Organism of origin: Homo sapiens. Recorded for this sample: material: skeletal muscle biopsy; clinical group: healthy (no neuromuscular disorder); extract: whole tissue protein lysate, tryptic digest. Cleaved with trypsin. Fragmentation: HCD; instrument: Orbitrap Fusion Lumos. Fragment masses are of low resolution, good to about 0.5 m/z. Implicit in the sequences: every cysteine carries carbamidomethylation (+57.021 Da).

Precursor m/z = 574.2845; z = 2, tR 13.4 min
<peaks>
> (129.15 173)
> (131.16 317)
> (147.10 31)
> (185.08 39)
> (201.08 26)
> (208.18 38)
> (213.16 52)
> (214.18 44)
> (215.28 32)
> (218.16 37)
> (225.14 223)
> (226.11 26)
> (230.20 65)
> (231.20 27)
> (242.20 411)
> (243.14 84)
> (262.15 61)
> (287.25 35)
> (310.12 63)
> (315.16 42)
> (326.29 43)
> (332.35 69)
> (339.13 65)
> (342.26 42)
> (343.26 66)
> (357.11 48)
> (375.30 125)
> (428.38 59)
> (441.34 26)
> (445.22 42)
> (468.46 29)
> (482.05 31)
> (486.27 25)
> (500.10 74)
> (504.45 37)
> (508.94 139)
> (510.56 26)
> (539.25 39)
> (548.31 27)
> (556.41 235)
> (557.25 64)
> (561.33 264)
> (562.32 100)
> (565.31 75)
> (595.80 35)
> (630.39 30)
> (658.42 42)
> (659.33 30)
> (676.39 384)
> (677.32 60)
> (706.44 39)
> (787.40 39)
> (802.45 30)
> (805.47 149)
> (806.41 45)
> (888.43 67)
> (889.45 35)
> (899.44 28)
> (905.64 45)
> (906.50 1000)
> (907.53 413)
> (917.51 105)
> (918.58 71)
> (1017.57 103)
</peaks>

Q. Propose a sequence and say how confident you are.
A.
- LQTES[Formyl]GELSR - 90%

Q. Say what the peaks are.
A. 262.15: y2 | 375.30: y3 | 504.45: y4 | 561.33: y5 | 676.39: y6 | 805.47: y7 | 906.50: y8 | 242.20: b2 | 343.26: b3 | 486.27: y4-H2O | 658.42: y6-H2O | 787.40: y7-H2O | 888.43: y8-H2O | 1017.57: y9-NH3 | 508.94: y9-H2O²⁺ | 225.14: b2-NH3 | 326.29: b3-NH3 | 315.16: a3 | 562.32: y5+i | 677.32: y6+i | 806.41: y7+i | 907.53: y8+i

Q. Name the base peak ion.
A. The peak at m/z 906.50 comes from y8, that is, the last 8 residues (TESGELSR), charge 1+.

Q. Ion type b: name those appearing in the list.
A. b2 and b3.